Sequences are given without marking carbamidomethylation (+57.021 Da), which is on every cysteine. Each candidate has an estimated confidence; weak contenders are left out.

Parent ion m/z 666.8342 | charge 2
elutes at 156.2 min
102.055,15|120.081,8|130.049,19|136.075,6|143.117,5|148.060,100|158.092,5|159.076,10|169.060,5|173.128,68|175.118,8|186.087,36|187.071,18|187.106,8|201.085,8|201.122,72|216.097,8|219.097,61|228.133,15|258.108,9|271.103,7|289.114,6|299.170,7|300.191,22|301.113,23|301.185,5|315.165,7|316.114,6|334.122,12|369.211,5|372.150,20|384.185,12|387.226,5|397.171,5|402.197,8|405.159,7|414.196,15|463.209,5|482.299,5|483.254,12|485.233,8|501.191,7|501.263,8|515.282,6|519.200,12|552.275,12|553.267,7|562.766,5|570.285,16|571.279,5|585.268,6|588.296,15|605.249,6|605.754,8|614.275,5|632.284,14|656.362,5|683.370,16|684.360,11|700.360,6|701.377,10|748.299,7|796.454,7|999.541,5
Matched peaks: y1 = 148.060, b2 = 201.122, a2 = 173.128, y2 = 219.097, internal-NA = 186.087, internal-NAD = 301.113, b3 = 300.191, internal-NADA = 372.150, y1-H2O = 130.049, internal-AD = 187.071, b6-H2O = 570.285, b7-H2O = 683.370, internal-IN = 228.133, Imm-E = 102.055, b6 = 588.296, internal-INAD = 414.196, y6 = 632.284, y3 = 334.122, b5-H2O = 483.254, y5 = 519.200, b7 = 701.377, internal-AD-CO = 159.076, internal-ADA = 258.108, y2-H2O = 201.085, b5 = 501.263, internal-VS = 187.106, internal-SNSI = 402.197, y4 = 405.159, internal-NSI = 315.165, internal-SNS-H2O = 271.103, b8-H2O = 796.454, y5-H2O = 501.191, internal-INA = 299.170, internal-SNS = 289.114, y3-H2O = 316.114, b10 = 999.541, y6-H2O = 614.275, b4 = 387.226, internal-NA-CO = 158.092, b4-H2O = 369.211
Candidates:
#1 SIVSNSIINADAE - 99%
Modifications: none
Chemical formula: C55H93N15O23
Precursor mass error: -2.3 ppm
Share of listed intensity explained: 81%
Backbone bonds with an ion: 11 of 12
Neutral mass: 1331.654 Da
Residues whose order the peaks leave open: S1-I2

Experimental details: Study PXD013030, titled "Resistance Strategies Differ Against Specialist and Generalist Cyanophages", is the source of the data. Recorded for this sample: organism: Synechococcus; treatment: cyanophage infection. Proteolysis: trypsin. Data were collected with HCD fragmentation on Q Exactive.